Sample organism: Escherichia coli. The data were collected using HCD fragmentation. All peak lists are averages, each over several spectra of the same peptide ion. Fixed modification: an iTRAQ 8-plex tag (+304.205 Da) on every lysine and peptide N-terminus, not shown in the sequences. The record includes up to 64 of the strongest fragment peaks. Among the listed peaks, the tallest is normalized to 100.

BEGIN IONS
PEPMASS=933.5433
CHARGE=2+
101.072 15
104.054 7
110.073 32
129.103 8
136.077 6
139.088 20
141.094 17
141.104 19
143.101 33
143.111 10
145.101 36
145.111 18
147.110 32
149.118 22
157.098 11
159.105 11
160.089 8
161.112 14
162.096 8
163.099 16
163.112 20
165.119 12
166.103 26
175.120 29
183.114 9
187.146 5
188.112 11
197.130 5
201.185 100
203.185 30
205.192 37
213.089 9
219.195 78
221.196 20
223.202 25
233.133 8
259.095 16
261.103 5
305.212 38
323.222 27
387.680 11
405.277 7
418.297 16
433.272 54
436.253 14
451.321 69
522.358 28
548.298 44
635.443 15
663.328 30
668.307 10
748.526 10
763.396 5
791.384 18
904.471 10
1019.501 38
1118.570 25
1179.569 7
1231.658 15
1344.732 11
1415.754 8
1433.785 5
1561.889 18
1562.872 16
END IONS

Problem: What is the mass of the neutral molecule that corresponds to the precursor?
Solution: 1865.072 Da; that is (m/z − 1.00728) times 2.

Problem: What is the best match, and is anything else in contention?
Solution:
- QN[Deamidated]DQIDVLLAK	0.99

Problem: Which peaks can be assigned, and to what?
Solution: 451.32 is y1+, 433.27 is b1+, 548.30 is b2+, 1019.50 is b6+, 305.21 is tag ion, 663.33 is b3+, 522.36 is y2+, 1118.57 is b7+, 791.38 is b4+, 101.07 is imm. Q, 635.44 is y3+, 1231.66 is b8+, 1344.73 is b9+, 748.53 is y4+, 904.47 is b5+, 1415.75 is b10+, 405.28 is a1+, 763.40 is a4+

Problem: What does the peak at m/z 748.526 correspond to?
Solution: The ion y4+ accounts for m/z 748.526: the last 4 residues (LLAK), charge 1+.

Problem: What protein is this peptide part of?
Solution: D-galactose/methyl-galactoside binding periplasmic protein MglB (mglB, P0AEE5), residues 71 to 81.

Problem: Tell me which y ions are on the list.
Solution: y1, y2, y3 and y4.

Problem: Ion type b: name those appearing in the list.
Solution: b1, b2, b3, b4, b5, b6, b7, b8, b9 and b10.